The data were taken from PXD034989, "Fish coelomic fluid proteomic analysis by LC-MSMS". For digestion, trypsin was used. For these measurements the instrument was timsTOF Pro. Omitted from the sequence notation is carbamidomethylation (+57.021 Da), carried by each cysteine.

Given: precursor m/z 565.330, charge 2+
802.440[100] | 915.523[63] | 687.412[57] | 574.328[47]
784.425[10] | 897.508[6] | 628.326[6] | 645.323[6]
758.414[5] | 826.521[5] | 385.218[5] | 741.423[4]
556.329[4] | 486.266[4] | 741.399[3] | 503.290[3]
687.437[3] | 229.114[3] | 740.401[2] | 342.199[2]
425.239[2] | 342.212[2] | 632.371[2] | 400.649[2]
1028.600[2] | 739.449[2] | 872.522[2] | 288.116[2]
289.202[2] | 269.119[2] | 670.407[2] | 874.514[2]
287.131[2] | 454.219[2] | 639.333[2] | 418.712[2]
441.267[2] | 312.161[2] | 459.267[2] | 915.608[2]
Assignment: TLIDIATNIR (0.99)
Chemical formula: C49H88N14O16; Matched intensity: 82%; Bonds covered: 6 of 9; Source protein: Apolipoprotein B-100 (apoba, A0A1S3SQ44); Protein positions: 2115-2124; Precursor neutral mass: 1128.645 Da; Order taken from the database: T7-R10
Peak annotations:
  287.131 internal-ATN
  342.199 internal-LID
  385.218 y3-NH3
  425.239 b4-H2O
  486.266 y4-NH3
  503.290 y4
  556.329 b5
  574.328 y5
  687.412 y6
  784.425 y7-H2O
  802.440 y7
  897.508 y8-H2O
  915.523 y8
  1028.600 y9